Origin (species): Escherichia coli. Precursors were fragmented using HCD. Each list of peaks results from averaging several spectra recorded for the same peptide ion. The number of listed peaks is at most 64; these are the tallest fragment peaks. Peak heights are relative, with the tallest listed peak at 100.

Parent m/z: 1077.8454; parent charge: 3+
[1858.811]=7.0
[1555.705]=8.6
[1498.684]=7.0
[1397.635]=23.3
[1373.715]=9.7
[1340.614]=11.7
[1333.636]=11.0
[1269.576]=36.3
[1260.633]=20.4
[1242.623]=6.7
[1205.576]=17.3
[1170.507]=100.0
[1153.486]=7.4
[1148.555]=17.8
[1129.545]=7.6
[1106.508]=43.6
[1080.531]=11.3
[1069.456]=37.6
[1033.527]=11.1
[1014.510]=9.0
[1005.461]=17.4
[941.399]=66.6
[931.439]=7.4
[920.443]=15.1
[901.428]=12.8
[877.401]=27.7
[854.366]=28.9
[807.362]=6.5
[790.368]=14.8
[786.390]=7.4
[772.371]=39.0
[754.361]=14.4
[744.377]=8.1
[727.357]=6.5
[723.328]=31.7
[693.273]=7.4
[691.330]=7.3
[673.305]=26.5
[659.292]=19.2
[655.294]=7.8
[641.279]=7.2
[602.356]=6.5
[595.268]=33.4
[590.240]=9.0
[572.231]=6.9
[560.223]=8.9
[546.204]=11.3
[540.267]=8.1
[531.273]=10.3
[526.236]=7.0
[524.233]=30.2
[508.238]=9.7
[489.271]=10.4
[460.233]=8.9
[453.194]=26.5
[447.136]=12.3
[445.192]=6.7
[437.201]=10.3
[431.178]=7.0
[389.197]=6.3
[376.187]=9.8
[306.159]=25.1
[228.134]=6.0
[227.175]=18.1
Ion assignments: 1170.507 = y10, 941.399 = y8, 1106.508 = y10-64, 772.371 = b7, 1069.456 = y9, 1269.576 = y11, 595.268 = y5, 723.328 = y6, 524.233 = y4, 854.366 = y7, 877.401 = y8-64, 453.194 = y3, 673.305 = b6, 306.159 = y2, 1397.635 = y13, 1260.633 = b11, 227.175 = b2, 1005.461 = y9-64, 1205.576 = y11-64, 790.368 = y7-64, 754.361 = b7-18, 901.428 = b8-18, 447.136 = int. DSED, 1340.614 = y12, 1333.636 = y13-64, 489.271 = int. FIDL, 531.273 = y5-64, 376.187 = int. FID, 1373.715 = b12, 1014.510 = b9-18, 460.233 = y4-64, 1555.705 = y15, 540.267 = b5-18, 744.377 = a7, 655.294 = b6-18, 1129.545 = b10-18, 1153.486 = y10-17, 1498.684 = y14, 431.178 = int. SEDV, 1858.811 = y18, 445.192 = int. LDSE, 1242.623 = b11-18, 389.197 = y3-64, 228.134 = int. GAV
Possible peptides:
#1 LLDSEDVFIDLLTDSGTGAVTQSMQAAM[Oxidation]MR | 0.90
#2 LLDSEDVFIDLLTDSGTGAVTQSMQAAMM[Oxidation]R | 0.10
Formula: C135H223N35O50S3
Monoisotopic mass: 3230.5145 Da
Intensity explained: 82%
Cleavages seen: 19 of 29
Protein's organism: Escherichia coli